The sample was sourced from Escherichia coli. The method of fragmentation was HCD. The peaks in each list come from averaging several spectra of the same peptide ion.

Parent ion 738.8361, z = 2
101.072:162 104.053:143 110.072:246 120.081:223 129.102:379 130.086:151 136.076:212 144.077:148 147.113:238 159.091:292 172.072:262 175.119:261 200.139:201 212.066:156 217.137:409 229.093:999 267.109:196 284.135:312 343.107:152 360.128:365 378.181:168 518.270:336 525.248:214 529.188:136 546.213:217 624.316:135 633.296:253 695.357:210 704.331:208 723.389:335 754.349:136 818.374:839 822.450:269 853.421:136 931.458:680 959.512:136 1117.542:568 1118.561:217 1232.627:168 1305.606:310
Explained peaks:
101.072,imm Q
104.053,imm M
144.077,a1
159.091,imm W
172.072,b1
175.119,y1
212.066,b2-NH3
229.093,b2
343.107,b3-NH3
518.270,y4
529.188,b4-NH3
546.213,b4
633.296,y5
704.331,y6
818.374,y7
931.458,y8
1117.542,y9
1118.561,y9 isotope
1305.606,y11
Candidates:
  [Carbamyl]-QGMWLNADQQSR (prob. 99%)
Mods: carbamylation on the N-terminus; Chemical formula: C60H93N21O21S; Calculated mass: 1475.6576 Da; Cleavages seen: 9 of 11; From protein: Aerobic glycerol-3-phosphate dehydrogenase (glpD, P13035)